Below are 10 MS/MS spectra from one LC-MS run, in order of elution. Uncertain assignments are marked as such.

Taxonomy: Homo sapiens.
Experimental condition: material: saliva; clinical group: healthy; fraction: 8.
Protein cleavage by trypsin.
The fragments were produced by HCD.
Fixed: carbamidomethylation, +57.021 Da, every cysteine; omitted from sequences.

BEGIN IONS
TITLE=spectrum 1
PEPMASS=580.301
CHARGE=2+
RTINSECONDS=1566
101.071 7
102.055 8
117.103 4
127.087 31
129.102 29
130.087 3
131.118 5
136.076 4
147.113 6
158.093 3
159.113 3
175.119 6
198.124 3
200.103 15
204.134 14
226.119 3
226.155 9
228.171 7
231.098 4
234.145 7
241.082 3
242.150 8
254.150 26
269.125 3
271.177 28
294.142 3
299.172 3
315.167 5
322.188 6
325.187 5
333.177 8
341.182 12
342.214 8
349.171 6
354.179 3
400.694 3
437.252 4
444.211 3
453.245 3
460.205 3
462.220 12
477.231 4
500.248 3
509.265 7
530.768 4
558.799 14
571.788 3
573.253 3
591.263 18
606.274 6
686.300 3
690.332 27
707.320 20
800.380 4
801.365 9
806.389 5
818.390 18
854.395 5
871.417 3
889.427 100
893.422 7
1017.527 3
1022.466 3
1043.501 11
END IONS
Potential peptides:
1. [Carbamyl]-VKAQVEEEGK, 0.99
Cleavages seen: 9 of 9
Protein's organism: Homo sapiens
Stretches of unproven order: none
Interpreted peaks:
ion	m/z
y1	147.113
y2	204.134
y3	333.177
y4	462.220
y5	591.263
y6	690.332
y7	818.390
y8	889.427
y9	1017.527
y9^2+	509.265
b2	271.177
b3	342.214
y1-18	129.102
y1-17	130.087
y3-18	315.167
y4-18	444.211
y5-18	573.253
y7-18	800.380
y7-17	801.365
y7-18^2+	400.694
y8-18	871.417
b2-17	254.150
b3-17	325.187
b4-17	453.245
b6-17^2+	341.182
precursor-17^2+	571.788
internal-AQ	200.103
internal-AQV	299.172
imm. Q	101.071
imm. E	102.055

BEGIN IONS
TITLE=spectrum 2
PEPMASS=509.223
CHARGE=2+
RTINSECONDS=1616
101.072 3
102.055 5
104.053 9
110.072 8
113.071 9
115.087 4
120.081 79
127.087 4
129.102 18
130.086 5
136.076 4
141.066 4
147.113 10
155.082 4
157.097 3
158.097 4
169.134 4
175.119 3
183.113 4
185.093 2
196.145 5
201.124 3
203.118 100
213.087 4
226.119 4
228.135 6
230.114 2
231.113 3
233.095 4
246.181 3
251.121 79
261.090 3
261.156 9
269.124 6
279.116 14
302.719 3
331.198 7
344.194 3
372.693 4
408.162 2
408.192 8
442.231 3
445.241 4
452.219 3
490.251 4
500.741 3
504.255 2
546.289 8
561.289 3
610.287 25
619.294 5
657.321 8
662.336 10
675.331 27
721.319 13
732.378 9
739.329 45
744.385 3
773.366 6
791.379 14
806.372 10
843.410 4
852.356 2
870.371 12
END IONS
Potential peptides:
1. FMETTM[Oxidation]NK, 0.99
Cleavages seen: 6 of 7
Protein's organism: Homo sapiens
Stretches of unproven order: none
Interpreted peaks:
ion	m/z
y1	147.113
y2	261.156
y3	408.192
y5	610.287
y6	739.329
y7	870.371
b2	279.116
b3	408.162
y1-18	129.102
y1-17	130.086
y3-64	344.194
y4-64	445.241
y5-64	546.289
y6-64	675.331
y6-18	721.319
y7-64	806.372
y7-18	852.356
a2	251.121
internal-ME-28	233.095
internal-ME	261.090
imm. E	102.055
imm. M	104.053
imm. F	120.081

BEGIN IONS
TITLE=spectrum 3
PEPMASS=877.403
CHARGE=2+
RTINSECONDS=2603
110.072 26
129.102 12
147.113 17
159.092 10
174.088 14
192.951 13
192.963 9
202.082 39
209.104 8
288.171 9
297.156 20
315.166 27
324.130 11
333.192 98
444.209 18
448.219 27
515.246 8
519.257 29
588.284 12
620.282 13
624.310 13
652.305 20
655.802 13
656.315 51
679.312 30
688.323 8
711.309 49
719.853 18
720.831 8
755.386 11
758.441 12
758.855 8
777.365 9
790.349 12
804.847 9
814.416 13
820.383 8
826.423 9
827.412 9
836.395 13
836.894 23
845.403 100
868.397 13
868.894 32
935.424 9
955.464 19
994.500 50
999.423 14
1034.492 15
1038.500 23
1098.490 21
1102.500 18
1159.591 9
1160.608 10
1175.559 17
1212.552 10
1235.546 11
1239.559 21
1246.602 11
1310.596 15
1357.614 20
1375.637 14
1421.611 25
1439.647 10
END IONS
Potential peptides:
1. NSIEAHM[Oxidation]EAVHADWK, 0.99
Cleavages seen: 14 of 14
Protein's organism: Homo sapiens
Stretches of unproven order: none
Interpreted peaks:
ion	m/z
y1	147.113
y2	333.192
y3	448.219
y4	519.257
y5	656.315
y6	755.386
y7	826.423
y8	955.464
y9	1102.500
y10	1239.559
y10^2+	620.282
y11	1310.596
y11^2+	655.802
y12	1439.647
y14^2+	820.383
b2	202.082
b3	315.166
b4	444.209
b5	515.246
b6	652.305
b9	999.423
b10	1098.490
b11	1235.546
b13	1421.611
b13^2+	711.309
y1-18	129.102
y9-64	1038.500
y10-64	1175.559
y10-64^2+	588.284
y11-64	1246.602
y12-64	1375.637
b3-18	297.156
b9-64	935.424
b10-64	1034.492
b13-64	1357.614
a2	174.088
a6	624.310
precursor-64^2+	845.403
precursor-18^2+	868.397
precursor-17^2+	868.894
internal-AH	209.104
internal-HAD	324.130
imm. H	110.072
imm. W	159.092

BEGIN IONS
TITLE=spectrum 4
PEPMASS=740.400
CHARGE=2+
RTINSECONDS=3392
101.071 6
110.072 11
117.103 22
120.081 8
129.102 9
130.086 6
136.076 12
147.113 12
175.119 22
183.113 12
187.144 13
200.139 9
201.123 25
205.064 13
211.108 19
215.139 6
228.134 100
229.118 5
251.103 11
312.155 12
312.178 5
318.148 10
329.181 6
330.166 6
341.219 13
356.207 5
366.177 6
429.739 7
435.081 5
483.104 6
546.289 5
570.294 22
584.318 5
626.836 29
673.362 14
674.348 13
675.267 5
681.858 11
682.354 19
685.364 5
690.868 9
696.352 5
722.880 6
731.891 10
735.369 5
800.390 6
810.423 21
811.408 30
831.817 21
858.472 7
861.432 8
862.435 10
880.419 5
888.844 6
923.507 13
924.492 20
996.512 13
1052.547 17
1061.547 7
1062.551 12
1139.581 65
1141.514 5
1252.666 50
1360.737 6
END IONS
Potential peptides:
1. VQISQLHQEIQ[Deamidated]R, 0.90
2. VQISQ[Deamidated]LHQEIQR, 0.05
Localization is not certain.
Cleavages seen: 9 of 11
Protein's organism: Homo sapiens
Stretches of unproven order: E9-Q11
Interpreted peaks (first sequence):
ion	m/z
y1	175.119
y4	546.289
y5	674.348
y6	811.408
y7	924.492
y8	1052.547
y9	1139.581
y9^2+	570.294
y10	1252.666
y10^2+	626.836
y11^2+	690.868
b2	228.134
b3	341.219
y11-18^2+	681.858
y11-17^2+	682.354
b2-17	211.108
a2	200.139
precursor-17^2+	731.891
internal-IS-18	183.113
internal-IS	201.123
internal-QIS	329.181
imm. Q	101.071
imm. H	110.072

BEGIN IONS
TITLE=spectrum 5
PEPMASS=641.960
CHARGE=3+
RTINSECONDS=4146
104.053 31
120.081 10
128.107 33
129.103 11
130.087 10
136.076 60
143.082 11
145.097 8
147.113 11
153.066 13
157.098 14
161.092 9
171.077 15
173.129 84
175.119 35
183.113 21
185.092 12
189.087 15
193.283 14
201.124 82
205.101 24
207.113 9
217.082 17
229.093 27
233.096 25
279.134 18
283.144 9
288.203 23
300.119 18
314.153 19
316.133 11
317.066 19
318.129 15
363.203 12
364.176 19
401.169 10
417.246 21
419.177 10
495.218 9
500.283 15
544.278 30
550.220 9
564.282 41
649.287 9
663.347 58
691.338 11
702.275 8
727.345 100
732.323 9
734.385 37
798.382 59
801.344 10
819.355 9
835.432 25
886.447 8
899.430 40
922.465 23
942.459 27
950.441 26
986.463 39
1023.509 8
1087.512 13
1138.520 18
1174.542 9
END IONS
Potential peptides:
1. VTMTTDTSTSTAYM[Oxidation]ELR, 0.99
Cleavages seen: 12 of 16
Protein's organism: Homo sapiens
Stretches of unproven order: V1-T2, M3-D6
Interpreted peaks:
ion	m/z
y1	175.119
y2	288.203
y3	417.246
y4	564.282
y5	727.345
y5^2+	364.176
y6	798.382
y7	899.430
y8	986.463
y9	1087.512
y10	1174.542
b2	201.124
b6	649.287
y4-64	500.283
y5-64	663.347
y6-64	734.385
y7-64	835.432
y8-64	922.465
y9-64	1023.509
b2-18	183.113
b3-18	314.153
b7-18	732.323
b8-18	819.355
a2	173.129
internal-TS-28	161.092
internal-TS-18	171.077
internal-TS	189.087
internal-TM-28	205.101
internal-TD	217.082
internal-TM	233.096
internal-TTD-18	300.119
internal-TTD	318.129
internal-TTDT	419.177
imm. M	104.053
imm. Y	136.076

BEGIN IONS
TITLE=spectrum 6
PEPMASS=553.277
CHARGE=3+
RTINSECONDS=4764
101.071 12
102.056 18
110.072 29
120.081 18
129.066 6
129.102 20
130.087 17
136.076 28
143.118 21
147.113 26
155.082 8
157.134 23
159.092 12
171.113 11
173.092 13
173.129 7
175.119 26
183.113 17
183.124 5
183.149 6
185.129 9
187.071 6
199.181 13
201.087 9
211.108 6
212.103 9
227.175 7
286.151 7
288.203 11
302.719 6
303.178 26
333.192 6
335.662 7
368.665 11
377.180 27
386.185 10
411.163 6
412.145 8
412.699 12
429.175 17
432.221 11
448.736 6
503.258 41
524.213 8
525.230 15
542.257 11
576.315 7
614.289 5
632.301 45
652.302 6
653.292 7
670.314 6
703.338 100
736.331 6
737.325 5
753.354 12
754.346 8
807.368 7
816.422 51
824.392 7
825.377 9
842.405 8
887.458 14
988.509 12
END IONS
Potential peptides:
1. QN[Deamidated]ANLQTAIAEAEQR, 0.60
2. QNAN[Deamidated]LQTAIAEAEQR, 0.35
Localization is not certain.
Protein's organism: Homo sapiens
Interpreted peaks (first sequence):
ion	m/z
y1	175.119
y2	303.178
y3	432.221
y4	503.258
y5	632.301
y6	703.338
y7	816.422
y8	887.458
y9	988.509
b4	429.175
b5	542.257
b6	670.314
b8	842.405
y2-17	286.151
y5-18	614.289
b4-18	411.163
b4-17	412.145
b5-17	525.230
b6-18	652.302
b6-17	653.292
b7-18	753.354
b8-18	824.392
b8-17	825.377
a1	101.071
internal-TA-18	155.082
internal-AI-28	157.134
internal-TA	173.092
internal-AI	185.129
internal-N[Deamidated]A	187.071
internal-AE	201.087
imm. E	102.056

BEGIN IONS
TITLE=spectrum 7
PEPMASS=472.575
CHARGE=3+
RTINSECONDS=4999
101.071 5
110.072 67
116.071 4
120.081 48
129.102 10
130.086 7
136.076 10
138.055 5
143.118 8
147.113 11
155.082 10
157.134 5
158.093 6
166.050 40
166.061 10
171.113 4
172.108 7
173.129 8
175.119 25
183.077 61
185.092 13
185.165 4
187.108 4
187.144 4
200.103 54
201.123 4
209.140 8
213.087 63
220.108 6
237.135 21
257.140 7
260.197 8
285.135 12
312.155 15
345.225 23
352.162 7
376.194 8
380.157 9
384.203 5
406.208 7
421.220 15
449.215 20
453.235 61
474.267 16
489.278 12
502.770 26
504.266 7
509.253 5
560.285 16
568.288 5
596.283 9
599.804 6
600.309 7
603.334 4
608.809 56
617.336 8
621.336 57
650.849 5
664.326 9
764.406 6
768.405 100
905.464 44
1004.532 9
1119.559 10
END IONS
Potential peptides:
1. AQPDVHFFQ[Deamidated]GLR, 0.99
Cleavages seen: 9 of 11
Protein's organism: Homo sapiens
Stretches of unproven order: A1-Q2, G10-L11
Interpreted peaks:
ion	m/z
y1	175.119
y3	345.225
y4	474.267
y5	621.336
y6	768.405
y7	905.464
y7^2+	453.235
y8	1004.532
y8^2+	502.770
y9	1119.559
y9^2+	560.285
y10^2+	608.809
y10^3+	406.208
b2	200.103
y1-17	158.093
y6-17^2+	376.194
y10-18^2+	599.804
y11-17^2+	664.326
b2-17	183.077
a2	172.108
internal-GL-28	143.118
internal-GL	171.113
internal-PD-28	185.092
internal-VH-28	209.140
internal-PD	213.087
internal-VH	237.135
internal-HF-28	257.140
internal-HF	285.135
internal-PDV	312.155
internal-DVH	352.162
internal-VHF	384.203
internal-PDVH	449.215
internal-PDVHF	596.283
imm. Q	101.071
imm. H	110.072
imm. F	120.081
y10-18^2+ M+1	600.309

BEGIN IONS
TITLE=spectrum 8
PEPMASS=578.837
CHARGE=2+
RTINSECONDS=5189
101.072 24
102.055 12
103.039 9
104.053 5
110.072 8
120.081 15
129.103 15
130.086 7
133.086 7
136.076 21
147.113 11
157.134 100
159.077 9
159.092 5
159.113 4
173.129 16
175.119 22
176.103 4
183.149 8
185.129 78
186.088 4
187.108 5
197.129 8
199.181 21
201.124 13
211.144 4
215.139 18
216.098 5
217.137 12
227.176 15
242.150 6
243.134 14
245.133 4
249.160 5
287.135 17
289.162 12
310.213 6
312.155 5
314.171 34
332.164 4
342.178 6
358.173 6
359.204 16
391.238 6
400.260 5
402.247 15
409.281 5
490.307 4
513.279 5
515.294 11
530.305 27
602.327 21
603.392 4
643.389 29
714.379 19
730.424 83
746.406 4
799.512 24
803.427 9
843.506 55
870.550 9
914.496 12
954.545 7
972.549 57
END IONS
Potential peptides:
1. ALELSLQLNR, 0.99
Cleavages seen: 8 of 9
Protein's organism: Homo sapiens
Stretches of unproven order: A1-L2
Interpreted peaks:
ion	m/z
y1	175.119
y2	289.162
y3	402.247
y4	530.305
y5	643.389
y6	730.424
y7	843.506
y8	972.549
b2	185.129
b3	314.171
y4-17	513.279
y8-18	954.545
a2	157.134
internal-LS-28	173.129
internal-LS	201.124
internal-LE-28	215.139
internal-LQ	242.150
internal-LE	243.134
imm. Q	101.072
imm. E	102.055

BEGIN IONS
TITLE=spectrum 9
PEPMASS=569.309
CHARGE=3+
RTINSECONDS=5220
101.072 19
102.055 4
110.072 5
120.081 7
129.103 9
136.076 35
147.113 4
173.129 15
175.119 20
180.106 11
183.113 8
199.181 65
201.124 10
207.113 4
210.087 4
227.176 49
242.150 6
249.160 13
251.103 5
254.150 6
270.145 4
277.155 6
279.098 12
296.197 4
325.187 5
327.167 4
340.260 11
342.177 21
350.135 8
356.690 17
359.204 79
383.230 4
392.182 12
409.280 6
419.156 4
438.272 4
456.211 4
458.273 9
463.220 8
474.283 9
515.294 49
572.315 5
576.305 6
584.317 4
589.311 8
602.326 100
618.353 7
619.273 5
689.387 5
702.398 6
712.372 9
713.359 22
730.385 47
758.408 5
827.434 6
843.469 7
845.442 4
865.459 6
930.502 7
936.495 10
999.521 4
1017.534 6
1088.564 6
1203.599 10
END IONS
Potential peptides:
1. R[Deamidated]LIYAASSLQSGVPSR, 0.85
2. RLIYAASSLQSGVPSR isolated at M+1, 0.05
Cleavages seen: 10 of 15
Protein's organism: Homo sapiens
Stretches of unproven order: R1-A5, P14-S15
Interpreted peaks (first sequence):
ion	m/z
y1	175.119
y3	359.204
y3^2+	180.106
y4	458.273
y5	515.294
y6	602.326
y7	730.385
y8	843.469
y9	930.502
y10	1017.534
y11	1088.564
y3-17	342.177
y6-18	584.317
y7-18	712.372
y7-17	713.359
y7-18^2+	356.690
y10-18	999.521
b2-17	254.150
internal-SL-28	173.129
internal-SL-18	183.113
internal-LI-28	199.181
internal-SL	201.124
internal-LI	227.176
internal-LQ	242.150
internal-IY-28	249.160
internal-IY	277.155
imm. Q	101.072
imm. Y	136.076

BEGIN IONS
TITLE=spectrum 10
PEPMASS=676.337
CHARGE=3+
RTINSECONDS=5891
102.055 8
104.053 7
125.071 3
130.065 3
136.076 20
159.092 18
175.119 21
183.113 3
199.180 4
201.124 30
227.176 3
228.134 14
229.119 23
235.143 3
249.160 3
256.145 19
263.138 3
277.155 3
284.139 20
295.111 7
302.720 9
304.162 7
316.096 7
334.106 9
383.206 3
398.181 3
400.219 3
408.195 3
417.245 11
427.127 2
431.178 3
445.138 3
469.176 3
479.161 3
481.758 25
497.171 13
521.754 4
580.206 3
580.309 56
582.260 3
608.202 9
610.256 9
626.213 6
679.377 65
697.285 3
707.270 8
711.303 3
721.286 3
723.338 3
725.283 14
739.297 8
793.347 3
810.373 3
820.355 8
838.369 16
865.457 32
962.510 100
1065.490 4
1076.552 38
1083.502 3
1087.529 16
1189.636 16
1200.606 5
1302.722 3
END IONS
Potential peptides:
1. VEN[Deamidated]SMYIINPWVYLER, 0.99
Cleavages seen: 12 of 15
Protein's organism: Homo sapiens
Stretches of unproven order: V1-E2, N3-S4, M5-Y6
Interpreted peaks:
ion	m/z
y1	175.119
y2	304.162
y3	417.245
y4	580.309
y5	679.377
y6	865.457
y7	962.510
y7^2+	481.758
y8	1076.552
y9	1189.636
y10	1302.722
b2	229.119
b4	431.178
b6	725.283
b7	838.369
b9	1065.490
y3-17	400.219
b6-18	707.270
b7-18	820.355
a2	201.124
a6	697.285
a7	810.373
internal-II-28	199.180
internal-II	227.176
internal-IN	228.134
internal-VY-28	235.143
internal-YI-28	249.160
internal-PW-28	256.145
internal-VY	263.138
internal-YI	277.155
internal-PW	284.139
internal-MY	295.111
internal-N[Deamidated]SM-18	316.096
internal-N[Deamidated]SM	334.106
internal-PWV	383.206
internal-NPW	398.181
internal-MYI	408.195
internal-N[Deamidated]SMY	497.171
imm. E	102.055
imm. M	104.053
imm. Y	136.076
imm. W	159.092